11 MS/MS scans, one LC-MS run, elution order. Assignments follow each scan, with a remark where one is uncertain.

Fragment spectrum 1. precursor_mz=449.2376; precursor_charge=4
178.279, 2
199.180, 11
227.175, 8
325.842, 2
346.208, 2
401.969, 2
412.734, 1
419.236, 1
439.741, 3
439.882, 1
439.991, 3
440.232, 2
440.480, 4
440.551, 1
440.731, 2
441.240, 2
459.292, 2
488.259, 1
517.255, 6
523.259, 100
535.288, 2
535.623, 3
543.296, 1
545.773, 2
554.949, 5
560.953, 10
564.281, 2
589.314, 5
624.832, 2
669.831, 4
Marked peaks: 346.208: y3; 459.292: y4; 488.259: y8^2; 325.842: y8^3; 545.773: y9^2; 669.831: y11^2; 523.259: y13^3; 560.953: y14^3; 227.175: b2; 199.180: a2
Putative peptide: LITQTFN(deam)HHNQLAQK - more likely than not; alternatively LITQTFNHHN(deam)QLAQK - less likely; alternatively LITQTFNHHNQ(deam)LAQK - less likely
Localization is not certain.

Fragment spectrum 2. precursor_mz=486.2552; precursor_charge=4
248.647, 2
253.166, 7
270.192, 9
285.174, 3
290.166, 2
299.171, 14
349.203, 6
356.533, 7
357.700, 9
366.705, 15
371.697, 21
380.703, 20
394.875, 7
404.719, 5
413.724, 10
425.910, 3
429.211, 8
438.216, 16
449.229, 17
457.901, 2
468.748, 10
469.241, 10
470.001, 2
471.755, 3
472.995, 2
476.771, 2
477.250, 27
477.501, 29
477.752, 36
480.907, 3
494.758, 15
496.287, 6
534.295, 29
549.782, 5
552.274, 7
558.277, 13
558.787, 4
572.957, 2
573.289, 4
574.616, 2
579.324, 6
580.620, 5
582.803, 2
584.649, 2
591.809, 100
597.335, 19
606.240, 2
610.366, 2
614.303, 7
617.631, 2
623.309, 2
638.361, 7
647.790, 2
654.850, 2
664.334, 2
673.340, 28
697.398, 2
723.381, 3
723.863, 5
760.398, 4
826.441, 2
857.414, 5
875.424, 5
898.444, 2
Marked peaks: 610.366: y5; 697.398: y6; 349.203: y6^2; 826.441: y7; 413.724: y7^2; 477.752: y8^2; 534.295: y9^2; 356.533: y9^3; 591.809: y10^2; 394.875: y10^3; 673.340: y11^2; 449.229: y11^3; 723.863: y12^2; 558.277: y14^3; 270.192: b2; 496.287: b4; 248.647: b4^2; 597.335: b5; 299.171: b5^2; 760.398: b6; 380.703: b6^2; 875.424: b7; 438.216: b7^2; 494.758: b8^2; 558.787: b9^2; 623.309: b10^2; 898.444: b15^2; 404.719: y7-H2O^2; 468.748: y8-H2O^2; 469.241: y8-NH3^2; 582.803: y10-H2O^2; 664.334: y11-H2O^2; 253.166: b2-NH3; 579.324: b5-H2O; 290.166: b5-H2O^2; 371.697: b6-H2O^2; 857.414: b7-H2O; 429.211: b7-H2O^2; 549.782: b9-H2O^2; 614.303: b10-H2O^2; 606.240: internal PQ(deam)TYD
Putative peptide: LRPQ(deam)TYDLQESNVHLK - almost certain

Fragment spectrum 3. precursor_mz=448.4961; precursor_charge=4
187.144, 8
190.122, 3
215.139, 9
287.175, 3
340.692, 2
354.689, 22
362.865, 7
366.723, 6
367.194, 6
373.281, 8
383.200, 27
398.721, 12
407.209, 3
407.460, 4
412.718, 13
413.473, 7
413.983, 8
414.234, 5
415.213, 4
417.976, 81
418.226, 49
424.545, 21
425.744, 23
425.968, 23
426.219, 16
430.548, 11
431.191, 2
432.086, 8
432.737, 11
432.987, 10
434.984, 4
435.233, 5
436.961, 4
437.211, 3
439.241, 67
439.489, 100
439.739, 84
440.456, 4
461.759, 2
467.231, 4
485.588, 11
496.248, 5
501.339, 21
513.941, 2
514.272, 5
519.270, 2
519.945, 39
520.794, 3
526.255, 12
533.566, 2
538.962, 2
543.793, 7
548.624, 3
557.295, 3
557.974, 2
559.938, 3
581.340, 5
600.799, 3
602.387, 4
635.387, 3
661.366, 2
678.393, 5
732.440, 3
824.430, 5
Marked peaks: 373.281: y3; 187.144: y3^2; 501.339: y4; 602.387: y5; 215.139: b2; 367.194: b6^2; 430.548: b11^3; 548.624: b14^3
Putative peptide: TLMHHIPEQTTQLLK picked at isotope +1 - about even

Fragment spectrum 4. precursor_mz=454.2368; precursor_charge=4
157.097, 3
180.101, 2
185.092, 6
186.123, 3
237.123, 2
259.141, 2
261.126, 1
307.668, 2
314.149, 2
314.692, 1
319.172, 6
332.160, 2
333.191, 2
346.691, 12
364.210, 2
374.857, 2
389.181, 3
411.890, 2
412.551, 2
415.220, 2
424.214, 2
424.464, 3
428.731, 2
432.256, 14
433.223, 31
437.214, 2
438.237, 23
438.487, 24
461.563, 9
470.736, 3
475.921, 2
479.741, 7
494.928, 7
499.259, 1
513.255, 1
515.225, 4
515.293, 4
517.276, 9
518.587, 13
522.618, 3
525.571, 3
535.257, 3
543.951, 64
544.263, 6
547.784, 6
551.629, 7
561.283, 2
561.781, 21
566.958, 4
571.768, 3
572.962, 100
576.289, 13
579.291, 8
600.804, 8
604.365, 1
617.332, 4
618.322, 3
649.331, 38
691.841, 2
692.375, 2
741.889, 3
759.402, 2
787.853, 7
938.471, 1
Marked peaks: 319.172: y3; 432.256: y4; 579.291: y5; 692.375: y6; 346.691: y6^2; 415.220: y7^2; 479.741: y8^2; 544.263: y9^2; 600.804: y10^2; 649.331: y11^2; 433.223: y11^3; 475.921: y12^3; 741.889: y13^2; 494.928: y13^3; 543.951: y14^3; 572.962: y15^3; 185.092: b2; 332.160: b3; 389.181: b4; 517.276: b5; 259.141: b5^2; 307.668: b6^2; 364.210: b7^2; 428.731: b8^2; 561.781: b10^2; 374.857: b10^3; 618.322: b11^2; 412.551: b11^3; 691.841: b12^2; 461.563: b12^3; 499.259: b13^3; 515.293: y5-CH4SO; 561.283: y5-H2O; 314.692: y6-CH4SO^2; 470.736: y8-H2O^2; 535.257: y9-H2O^2; 617.332: y11-CH4SO^2; 314.149: b3-H2O; 157.097: a2; 438.237: parent-CH4SO^4; 186.123: internal GK; 261.126: internal LM(ox); 333.191: internal FGK; 438.487: parent-CH4SO^4 isotope
Putative peptide: PSFGKPLEEHLM(ox)ISGR - almost certain

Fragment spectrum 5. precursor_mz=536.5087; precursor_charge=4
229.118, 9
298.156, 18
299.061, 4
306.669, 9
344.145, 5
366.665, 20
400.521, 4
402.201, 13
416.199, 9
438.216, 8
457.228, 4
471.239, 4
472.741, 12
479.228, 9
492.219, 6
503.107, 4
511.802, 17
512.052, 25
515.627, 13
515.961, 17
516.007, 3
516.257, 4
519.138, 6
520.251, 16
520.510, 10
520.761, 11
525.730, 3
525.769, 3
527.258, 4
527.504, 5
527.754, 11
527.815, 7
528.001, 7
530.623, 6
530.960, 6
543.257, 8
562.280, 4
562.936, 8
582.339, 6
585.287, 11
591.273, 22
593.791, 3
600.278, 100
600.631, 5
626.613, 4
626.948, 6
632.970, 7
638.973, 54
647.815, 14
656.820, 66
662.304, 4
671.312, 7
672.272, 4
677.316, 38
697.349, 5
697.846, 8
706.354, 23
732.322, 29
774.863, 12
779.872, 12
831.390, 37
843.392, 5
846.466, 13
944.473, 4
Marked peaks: 306.669: y4^2; 479.228: y7^2; 543.257: y8^2; 600.278: y9^2; 400.521: y9^3; 656.820: y10^2; 438.216: y10^3; 706.354: y11^2; 471.239: y11^3; 779.872: y12^2; 520.251: y12^3; 562.936: y13^3; 600.631: y14^3; 638.973: y15^3; 677.316: y16^3; 229.118: b2; 344.145: b3; 457.228: b4; 585.287: b5; 732.322: b6; 831.390: b7; 944.473: b8; 298.156: y4-NH3^2; 591.273: y9-H2O^2; 647.815: y10-H2O^2; 697.349: y11-H2O^2; 697.846: y11-NH3^2; 520.510: parent-CH4SO^4; 520.761: parent-CH4SO^4 isotope
Putative peptide: IDDLQM(ox)VLNQTEDH(ox)RQR - more likely than not

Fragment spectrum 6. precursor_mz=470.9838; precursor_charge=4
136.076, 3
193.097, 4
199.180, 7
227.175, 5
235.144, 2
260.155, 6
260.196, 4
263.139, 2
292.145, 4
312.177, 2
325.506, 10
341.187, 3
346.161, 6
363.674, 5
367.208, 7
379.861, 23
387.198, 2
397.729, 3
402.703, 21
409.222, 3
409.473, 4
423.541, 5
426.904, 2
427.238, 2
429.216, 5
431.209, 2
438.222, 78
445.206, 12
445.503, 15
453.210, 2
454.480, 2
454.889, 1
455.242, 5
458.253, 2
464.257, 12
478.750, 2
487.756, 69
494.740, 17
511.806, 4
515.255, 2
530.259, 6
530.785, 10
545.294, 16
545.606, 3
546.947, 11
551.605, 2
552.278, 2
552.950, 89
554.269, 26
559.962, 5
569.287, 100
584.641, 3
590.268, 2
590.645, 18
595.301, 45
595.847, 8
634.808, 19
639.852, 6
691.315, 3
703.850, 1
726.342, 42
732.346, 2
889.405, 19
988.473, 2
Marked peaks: 312.177: y2; 590.268: y4; 691.315: y5; 346.161: y5^2; 402.703: y6^2; 438.222: y7^2; 487.756: y8^2; 325.506: y8^3; 569.287: y9^2; 379.861: y9^3; 634.808: y10^2; 423.541: y10^3; 551.605: y13^3; 429.216: y7-H2O^2; 478.750: y8-H2O^2; 367.208: b3-H2O; 464.257: b4-H2O; 595.301: b5-H2O; 726.342: b6-H2O; 363.674: b6-H2O^2; 889.405: b7-H2O; 445.206: b7-H2O^2; 988.473: b8-H2O; 494.740: b8-H2O^2; 530.259: b9-H2O^2; 235.144: internal YV-CO; 263.139: internal YV; 136.076: imm. Y
Putative peptide: EVRPMMYVALTYDHR - almost certain

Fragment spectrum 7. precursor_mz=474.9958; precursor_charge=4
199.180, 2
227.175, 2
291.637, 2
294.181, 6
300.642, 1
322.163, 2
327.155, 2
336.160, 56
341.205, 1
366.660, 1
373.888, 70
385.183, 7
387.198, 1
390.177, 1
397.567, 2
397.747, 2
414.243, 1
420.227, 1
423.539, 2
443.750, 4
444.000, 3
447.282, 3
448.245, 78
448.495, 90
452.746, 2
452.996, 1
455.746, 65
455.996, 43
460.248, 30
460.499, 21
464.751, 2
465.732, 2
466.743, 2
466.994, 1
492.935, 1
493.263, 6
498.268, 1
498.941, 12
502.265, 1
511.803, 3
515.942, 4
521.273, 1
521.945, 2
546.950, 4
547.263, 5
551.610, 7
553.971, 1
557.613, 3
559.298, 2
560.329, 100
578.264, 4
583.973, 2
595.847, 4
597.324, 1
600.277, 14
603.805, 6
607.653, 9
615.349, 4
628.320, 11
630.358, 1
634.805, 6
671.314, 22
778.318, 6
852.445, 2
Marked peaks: none
Putative peptide: no reliable match

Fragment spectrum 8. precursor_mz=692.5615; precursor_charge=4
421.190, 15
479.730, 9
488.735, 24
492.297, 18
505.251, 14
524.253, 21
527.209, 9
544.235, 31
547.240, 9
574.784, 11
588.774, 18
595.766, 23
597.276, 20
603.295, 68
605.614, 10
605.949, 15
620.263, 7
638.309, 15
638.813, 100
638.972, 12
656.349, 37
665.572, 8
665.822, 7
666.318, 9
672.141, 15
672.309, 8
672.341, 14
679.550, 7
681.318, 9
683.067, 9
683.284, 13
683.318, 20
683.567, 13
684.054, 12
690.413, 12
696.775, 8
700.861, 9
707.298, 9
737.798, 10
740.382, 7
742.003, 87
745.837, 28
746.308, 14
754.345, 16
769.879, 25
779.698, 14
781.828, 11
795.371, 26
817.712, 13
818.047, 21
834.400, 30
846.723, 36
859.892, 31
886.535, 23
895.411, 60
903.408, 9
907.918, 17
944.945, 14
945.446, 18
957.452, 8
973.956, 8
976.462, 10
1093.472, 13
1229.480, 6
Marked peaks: 574.784: y9^2; 603.295: y10^2; 638.813: y11^2; 769.879: y13^2; 834.400: y14^2; 742.003: y18^3; 779.698: y19^3; 817.712: y20^3; 846.723: y21^3; 544.235: b5; 707.298: b6; 1229.480: b10; 527.209: b5-NH3; 818.047: y20^3 isotope
Putative peptide: DNSNLYMVM(diox)EYVAGGEM(ox)FSHLRR - less likely; alternatively DNSNLYM(diox)VMEYVAGGEM(ox)FSHLRR - less likely
Localization is not certain.

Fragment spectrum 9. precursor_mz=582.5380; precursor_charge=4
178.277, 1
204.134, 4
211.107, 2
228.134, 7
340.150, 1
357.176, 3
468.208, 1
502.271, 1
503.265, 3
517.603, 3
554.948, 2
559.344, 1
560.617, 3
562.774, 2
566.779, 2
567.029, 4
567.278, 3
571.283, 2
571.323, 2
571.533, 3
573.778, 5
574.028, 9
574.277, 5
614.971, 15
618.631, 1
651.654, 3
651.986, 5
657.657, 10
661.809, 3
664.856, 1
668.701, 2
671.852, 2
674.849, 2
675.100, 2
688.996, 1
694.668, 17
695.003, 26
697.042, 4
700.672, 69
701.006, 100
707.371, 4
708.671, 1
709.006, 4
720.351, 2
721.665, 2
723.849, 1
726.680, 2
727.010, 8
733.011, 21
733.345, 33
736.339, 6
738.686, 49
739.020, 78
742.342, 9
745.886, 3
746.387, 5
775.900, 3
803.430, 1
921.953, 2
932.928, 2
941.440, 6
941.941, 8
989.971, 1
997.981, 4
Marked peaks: 204.134: y2; 559.344: y5; 503.265: y8^2; 671.852: y11^2; 707.371: y12^2; 775.900: y13^2; 517.603: y13^3; 560.617: y14^3; 921.953: y15^2; 614.971: y15^3; 657.657: y16^3; 700.672: y17^3; 738.686: y18^3; 228.134: b2; 357.176: b3; 661.809: b11^2; 941.440: b15^2; 997.981: b16^2; 708.671: b17^3; 211.107: b2-NH3; 340.150: b3-NH3; 468.208: b4-NH3; 932.928: b15-NH3^2; 701.006: y17^3 isotope; 739.020: y18^3 isotope; 941.941: b15^2 isotope
Putative peptide: LNEQYEHASIHLW(diox)DLLEGK - highly likely

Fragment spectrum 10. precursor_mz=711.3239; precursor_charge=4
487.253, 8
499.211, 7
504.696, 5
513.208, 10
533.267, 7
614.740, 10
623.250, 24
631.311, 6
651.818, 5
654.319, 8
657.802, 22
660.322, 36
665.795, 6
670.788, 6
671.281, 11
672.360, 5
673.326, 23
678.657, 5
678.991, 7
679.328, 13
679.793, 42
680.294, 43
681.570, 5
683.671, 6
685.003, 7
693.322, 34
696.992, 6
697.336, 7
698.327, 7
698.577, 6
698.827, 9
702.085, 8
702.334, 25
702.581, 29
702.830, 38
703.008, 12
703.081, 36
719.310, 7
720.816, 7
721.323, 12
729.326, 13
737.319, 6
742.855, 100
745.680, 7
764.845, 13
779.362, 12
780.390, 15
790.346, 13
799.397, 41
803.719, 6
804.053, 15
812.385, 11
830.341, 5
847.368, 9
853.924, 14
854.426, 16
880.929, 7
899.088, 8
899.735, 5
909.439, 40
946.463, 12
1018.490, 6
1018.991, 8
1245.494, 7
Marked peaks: 680.294: y5; 657.802: y10^2; 693.322: y11^2; 742.855: y12^2; 799.397: y13^2; 533.267: y13^3; 880.929: y14^2; 909.439: y15^2; 513.208: b8^2; 1245.494: b10; 623.250: b10^2; 679.793: b11^2; 729.326: b12^2; 764.845: b13^2; 504.696: b8-NH3^2; 614.740: b10-NH3^2; 670.788: b11-H2O^2; 671.281: b11-NH3^2; 720.816: b12-NH3^2
Putative peptide: EYHYGNNFGYIVAFKPFDGEEW(diox)K - less likely

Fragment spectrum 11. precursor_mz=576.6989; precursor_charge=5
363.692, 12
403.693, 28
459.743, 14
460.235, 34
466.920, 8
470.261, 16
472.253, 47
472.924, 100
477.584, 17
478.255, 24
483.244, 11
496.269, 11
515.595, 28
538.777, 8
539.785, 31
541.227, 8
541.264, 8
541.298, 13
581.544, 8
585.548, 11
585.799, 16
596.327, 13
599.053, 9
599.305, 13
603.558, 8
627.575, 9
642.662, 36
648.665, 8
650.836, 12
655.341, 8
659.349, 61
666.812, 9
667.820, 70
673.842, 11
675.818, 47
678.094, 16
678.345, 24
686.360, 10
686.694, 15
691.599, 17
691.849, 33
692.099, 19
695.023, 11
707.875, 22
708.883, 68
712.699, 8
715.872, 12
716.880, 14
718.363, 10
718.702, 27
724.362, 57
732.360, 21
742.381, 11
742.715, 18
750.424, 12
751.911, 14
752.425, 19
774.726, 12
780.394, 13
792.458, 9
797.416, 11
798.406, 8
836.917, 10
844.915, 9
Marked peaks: none
Putative peptide: none found

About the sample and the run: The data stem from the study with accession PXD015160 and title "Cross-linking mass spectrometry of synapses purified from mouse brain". Organism(s): Mus musculus. Cross-linking mass spectrometry of mouse hippocampal synaptosomes cross-linked with DSSO to map synaptic protein complexes. Three biologically independent replicates were analysed, each fractionated by strong cation exchange. Experimental condition: material: hippocampal synaptosomes; treatment: DSSO cross-linking. Peptides were generated by digestion with trypsin. Fragment spectra were generated by CID and measured on LTQ Orbitrap.